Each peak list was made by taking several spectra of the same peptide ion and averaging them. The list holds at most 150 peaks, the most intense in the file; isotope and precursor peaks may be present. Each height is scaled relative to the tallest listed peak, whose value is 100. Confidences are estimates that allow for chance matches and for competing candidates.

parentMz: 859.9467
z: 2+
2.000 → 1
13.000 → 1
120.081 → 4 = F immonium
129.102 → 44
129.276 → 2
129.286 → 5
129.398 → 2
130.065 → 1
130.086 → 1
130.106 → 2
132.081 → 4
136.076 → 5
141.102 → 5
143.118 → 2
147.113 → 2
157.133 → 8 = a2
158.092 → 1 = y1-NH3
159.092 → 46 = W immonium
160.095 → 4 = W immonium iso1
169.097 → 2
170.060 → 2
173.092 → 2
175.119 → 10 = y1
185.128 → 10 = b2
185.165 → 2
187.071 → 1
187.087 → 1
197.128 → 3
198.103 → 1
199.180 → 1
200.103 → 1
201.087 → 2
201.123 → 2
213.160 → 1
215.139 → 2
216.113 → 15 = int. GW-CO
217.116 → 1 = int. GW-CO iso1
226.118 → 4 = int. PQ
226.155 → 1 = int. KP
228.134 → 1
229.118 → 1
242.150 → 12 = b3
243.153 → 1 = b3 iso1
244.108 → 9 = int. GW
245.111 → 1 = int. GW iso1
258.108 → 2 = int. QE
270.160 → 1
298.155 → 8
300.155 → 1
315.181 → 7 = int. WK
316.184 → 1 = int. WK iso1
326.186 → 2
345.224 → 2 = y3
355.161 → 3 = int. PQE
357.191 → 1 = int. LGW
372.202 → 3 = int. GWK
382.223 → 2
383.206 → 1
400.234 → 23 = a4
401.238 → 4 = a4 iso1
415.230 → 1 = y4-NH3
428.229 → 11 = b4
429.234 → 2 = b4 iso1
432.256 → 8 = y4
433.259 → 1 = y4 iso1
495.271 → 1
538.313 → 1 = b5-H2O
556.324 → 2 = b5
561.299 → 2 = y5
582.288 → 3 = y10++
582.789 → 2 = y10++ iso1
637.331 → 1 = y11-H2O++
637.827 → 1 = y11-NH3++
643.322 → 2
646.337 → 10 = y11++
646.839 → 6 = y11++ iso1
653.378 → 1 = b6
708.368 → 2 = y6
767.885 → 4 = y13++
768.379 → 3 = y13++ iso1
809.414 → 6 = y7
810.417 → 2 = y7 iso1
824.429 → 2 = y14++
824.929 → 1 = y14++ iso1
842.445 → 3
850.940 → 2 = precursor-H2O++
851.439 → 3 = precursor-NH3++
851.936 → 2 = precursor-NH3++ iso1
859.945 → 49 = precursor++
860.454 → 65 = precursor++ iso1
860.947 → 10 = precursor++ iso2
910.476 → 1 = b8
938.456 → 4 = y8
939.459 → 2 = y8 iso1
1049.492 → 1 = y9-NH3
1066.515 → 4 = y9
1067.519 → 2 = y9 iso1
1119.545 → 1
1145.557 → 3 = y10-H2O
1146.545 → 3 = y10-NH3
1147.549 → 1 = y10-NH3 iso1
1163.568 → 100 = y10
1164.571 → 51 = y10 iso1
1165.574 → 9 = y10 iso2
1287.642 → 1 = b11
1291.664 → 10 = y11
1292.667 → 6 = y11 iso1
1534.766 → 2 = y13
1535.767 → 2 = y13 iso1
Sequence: ALGWKPQETFESGIR - 0.99
Modifications: none; Calculated monoisotopic mass: 1717.8788 Da; Matched intensity: 83%; Protein: dTDP-glucose 4,6-dehydratase 1 (rfbB, P37759); Organism: Escherichia coli

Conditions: The sample comes from Escherichia coli. MS/MS fragmentation: HCD.